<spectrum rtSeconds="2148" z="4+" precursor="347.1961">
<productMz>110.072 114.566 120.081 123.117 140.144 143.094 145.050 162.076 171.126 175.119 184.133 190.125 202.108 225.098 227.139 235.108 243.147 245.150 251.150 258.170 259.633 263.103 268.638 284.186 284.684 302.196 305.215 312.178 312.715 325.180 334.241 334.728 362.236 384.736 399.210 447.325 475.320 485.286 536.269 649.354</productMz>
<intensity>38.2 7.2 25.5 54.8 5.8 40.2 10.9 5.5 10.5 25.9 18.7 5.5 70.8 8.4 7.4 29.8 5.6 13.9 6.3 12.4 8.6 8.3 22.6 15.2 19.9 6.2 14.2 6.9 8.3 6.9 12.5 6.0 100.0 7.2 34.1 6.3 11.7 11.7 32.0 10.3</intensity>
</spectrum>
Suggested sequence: [TMTpro]-GLDFLHSHR
Assignment confidence: almost certain
Modifications: a TMTpro tag on the N-terminus; Molecular formula: C56[13C]7H97N17[15N]2O16; Monoisotopic mass: 1384.7536 Da; Precursor error: +1.2 ppm; Explained intensity: 54%; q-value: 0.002; Protein match: Cyclin-dependent kinase 6 (CDK6, Q00534); Organism: Homo sapiens; Stretches of unproven order: D3-F4
Fragment matches: Imm-H 110.072, Imm-F 120.081, y1 175.119, int. HS 225.098, int. DF-CO 235.108, int. LH 251.150, y4-H2O^2+ 259.633, int. DF 263.103, y4^2+ 268.638, intact tag 305.215, y2 312.178, y5^2+ 325.180, a1 334.241, b1 362.236, y3 399.210, a2 447.325, b2 475.320, y4 536.269, y5 649.354

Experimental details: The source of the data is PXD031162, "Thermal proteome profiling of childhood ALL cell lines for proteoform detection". Sample organism: Homo sapiens. Recorded for this sample: material: cells; health: childhood B cell precursor acute lymphoblastic leukemia; extract: soluble protein after heat treatment; fraction: 55. The digestion used trypsin. MS/MS on Q Exactive HF, fragmentation by HCD.